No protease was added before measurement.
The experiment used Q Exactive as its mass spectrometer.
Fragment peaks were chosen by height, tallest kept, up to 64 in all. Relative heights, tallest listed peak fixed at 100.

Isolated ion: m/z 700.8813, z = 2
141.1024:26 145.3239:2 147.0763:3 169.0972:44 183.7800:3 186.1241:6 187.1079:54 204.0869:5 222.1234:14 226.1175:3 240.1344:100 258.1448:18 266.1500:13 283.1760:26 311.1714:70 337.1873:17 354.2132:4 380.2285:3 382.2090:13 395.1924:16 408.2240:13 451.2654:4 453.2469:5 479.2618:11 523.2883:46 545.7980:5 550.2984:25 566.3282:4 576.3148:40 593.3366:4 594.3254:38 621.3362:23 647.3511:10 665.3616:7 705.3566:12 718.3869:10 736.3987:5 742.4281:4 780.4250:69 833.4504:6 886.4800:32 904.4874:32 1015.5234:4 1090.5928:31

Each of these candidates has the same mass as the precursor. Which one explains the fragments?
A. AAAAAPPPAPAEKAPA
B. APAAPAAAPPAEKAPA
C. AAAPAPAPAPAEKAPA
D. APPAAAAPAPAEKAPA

B
Count the b and y ions that match: 11 for A, 16 for B, 14 for C and 13 for D.

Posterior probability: 99%
Ion assignments:
a2: 141.1024
b2: 169.0972
y2: 187.1079
b3-H2O: 222.1234
b3: 240.1344
y3: 258.1448
internal APP: 266.1500
a4: 283.1760
b4: 311.1714
internal PAAP: 337.1873
a5: 380.2285
internal PPAE: 395.1924
b5: 408.2240
a6: 451.2654
b6: 479.2618
internal PPAEK: 523.2883
y12^2: 545.7980
b7: 550.2984
a8: 593.3366
internal PPAEKA: 594.3254
b8: 621.3362
b15-H2O^2: 647.3511
y15^2: 665.3616
b9: 718.3869
y8: 780.4250
y9-H2O: 833.4504
b11: 886.4800
y10-H2O: 904.4874
b12: 1015.5234
y12: 1090.5928